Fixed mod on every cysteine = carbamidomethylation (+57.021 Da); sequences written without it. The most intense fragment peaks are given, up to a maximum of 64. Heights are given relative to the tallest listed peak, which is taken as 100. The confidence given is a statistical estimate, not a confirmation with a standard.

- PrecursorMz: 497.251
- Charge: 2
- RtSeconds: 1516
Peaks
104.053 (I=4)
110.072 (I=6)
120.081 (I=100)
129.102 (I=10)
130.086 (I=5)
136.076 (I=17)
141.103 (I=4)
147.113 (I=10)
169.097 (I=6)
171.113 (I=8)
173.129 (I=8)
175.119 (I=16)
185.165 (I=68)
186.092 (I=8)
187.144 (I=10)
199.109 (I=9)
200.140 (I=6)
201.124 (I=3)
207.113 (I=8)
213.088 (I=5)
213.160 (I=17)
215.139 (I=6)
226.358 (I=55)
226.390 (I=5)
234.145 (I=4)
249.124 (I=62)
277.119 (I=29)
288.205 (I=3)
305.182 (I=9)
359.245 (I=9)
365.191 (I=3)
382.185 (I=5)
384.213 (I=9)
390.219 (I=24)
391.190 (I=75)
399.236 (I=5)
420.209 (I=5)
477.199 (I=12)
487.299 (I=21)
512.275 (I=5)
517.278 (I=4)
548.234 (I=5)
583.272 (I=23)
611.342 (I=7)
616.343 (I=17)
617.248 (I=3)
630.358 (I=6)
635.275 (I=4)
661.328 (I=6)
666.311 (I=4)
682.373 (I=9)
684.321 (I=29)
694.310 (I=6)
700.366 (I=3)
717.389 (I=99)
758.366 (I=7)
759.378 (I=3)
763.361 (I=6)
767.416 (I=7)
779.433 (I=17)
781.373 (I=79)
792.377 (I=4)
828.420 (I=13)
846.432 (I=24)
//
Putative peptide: FETEQALR [90%]
Mods: none | Molecular formula: C43H68N12O15 | Theoretical neutral mass: 992.4927 Da | Explained intensity: 37% | Backbone bonds with an ion: 7 of 7 | Observed mass: 992.487 Da | Order not shown by the fragments: none
What each peak is:
ion	m/z
F immonium	120.081
y1+	175.119
a2+	249.124
b2+	277.119
y2+	288.205
y3+	359.245
y4+	487.299
y5+	616.343
y6-NH3+	700.366
y6+	717.389
y7-H2O+	828.420
y7+	846.432
Another precursor seems to contribute: VLPTYDASK (2+, m/z 497.27): y1+ 147.113, b2+ 213.160, y2+ 234.145, y3+ 305.182, y4+ 420.209, y5+ 583.272, y6+ 684.321, y7+ 781.373

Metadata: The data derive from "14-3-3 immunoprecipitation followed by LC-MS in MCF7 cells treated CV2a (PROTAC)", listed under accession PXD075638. Organism: Homo sapiens. Experimental condition: strain: MCF7; material: cells; extract: pan-14-3-3 immunoprecipitation. The sample was digested using trypsin. Fragment spectra were generated by HCD and measured on Orbitrap Exploris 480.